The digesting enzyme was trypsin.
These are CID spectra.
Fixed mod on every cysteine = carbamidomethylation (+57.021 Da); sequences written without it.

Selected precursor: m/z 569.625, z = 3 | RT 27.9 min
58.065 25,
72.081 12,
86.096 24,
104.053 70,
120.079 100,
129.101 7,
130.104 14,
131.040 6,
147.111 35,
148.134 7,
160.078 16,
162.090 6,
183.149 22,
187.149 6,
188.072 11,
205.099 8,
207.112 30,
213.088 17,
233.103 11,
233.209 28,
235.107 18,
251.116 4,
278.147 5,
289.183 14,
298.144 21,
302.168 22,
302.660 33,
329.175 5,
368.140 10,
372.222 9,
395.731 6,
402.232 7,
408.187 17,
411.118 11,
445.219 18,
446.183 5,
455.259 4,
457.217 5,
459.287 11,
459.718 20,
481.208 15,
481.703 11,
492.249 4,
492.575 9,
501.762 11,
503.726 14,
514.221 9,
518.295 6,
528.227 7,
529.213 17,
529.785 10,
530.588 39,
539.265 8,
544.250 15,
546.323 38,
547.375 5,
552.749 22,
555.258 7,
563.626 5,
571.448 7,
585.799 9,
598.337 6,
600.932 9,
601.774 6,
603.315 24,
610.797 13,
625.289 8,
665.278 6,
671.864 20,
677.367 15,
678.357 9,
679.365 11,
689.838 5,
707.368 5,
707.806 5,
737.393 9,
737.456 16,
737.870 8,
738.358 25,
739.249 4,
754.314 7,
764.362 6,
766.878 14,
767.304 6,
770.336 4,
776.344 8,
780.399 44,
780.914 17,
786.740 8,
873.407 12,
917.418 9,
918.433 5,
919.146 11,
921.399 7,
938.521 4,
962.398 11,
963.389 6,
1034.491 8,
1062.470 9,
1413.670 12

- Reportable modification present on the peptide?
  No, there is none to report.

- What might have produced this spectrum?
  #1 FSMFKEFLMSGLAAK 0.99

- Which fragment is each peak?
  120.079 -> imm(F); 104.053 -> imm(M); 780.399 -> y14++; 546.323 -> y6; 147.111 -> y1; 207.112 -> a2; 86.096 -> imm(L/I); 235.107 -> b2; 677.367 -> y7; 289.183 -> y3; 459.287 -> y5; 917.418 -> b7; 129.101 -> y1-H2O; 395.731 -> y8++; 518.295 -> internal KEFL; 563.626 -> parent-H2O+++

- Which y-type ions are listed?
  y1, y3, y5, y6, y7, y8 and y14.

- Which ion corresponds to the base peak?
  The ion observed at m/z 120.079 is imm(F). It represents the immonium ion of phenylalanine.

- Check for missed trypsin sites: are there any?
  Cleavage did not occur after K5; the total is 1.

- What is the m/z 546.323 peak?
  The ion observed at m/z 546.323 is y6. It represents the last 6 residues (SGLAAK), charge 1+.